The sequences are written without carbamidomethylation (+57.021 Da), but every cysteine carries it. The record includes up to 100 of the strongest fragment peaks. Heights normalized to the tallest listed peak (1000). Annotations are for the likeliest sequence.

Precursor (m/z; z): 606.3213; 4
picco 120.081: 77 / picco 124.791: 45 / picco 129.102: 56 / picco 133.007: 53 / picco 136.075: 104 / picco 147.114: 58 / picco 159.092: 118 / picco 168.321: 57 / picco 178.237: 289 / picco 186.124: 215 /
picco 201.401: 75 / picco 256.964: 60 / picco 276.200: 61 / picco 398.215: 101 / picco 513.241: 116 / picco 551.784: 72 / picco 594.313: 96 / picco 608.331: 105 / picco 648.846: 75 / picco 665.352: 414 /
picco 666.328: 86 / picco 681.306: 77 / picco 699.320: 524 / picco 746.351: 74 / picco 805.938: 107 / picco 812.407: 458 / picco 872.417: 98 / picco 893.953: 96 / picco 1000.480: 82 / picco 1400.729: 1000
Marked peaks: 147.11 (y1) | 398.22 (y3) | 513.24 (y4) | 699.32 (y5) | 812.41 (y6) | 551.78 (b10 2+) | 608.33 (b11 2+) | 665.35 (b12 2+) | 1400.73 (b13) | 805.94 (b15 2+) | 129.10 (y1-H2O) | 681.31 (y5-H2O) | 186.12 (a2) | 159.09 (immonium W)
Ranked matches:
* NVHTIATIDHINAPLLWDHNK, probability 99%
Modified residues: none
Elemental formula: C109H168N32O31
Calculated monoisotopic mass: 2421.2553 Da
Mass error: +0.3 ppm
Explained intensity: 71%
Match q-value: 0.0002
Protein match: Origin recognition complex subunit 2 (LOC113500457, A0A7E5W8T9)
Residues: 404-424
Taxon: Trichoplusia ni

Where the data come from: The study's record names Spodoptera frugiperda and Trichoplusia ni. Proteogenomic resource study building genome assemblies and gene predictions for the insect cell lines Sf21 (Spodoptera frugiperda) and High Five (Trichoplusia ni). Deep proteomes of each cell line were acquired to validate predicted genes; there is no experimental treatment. Digestion enzyme: trypsin. Fragment peaks have been charge-reduced to 1+ wherever their charge could be determined.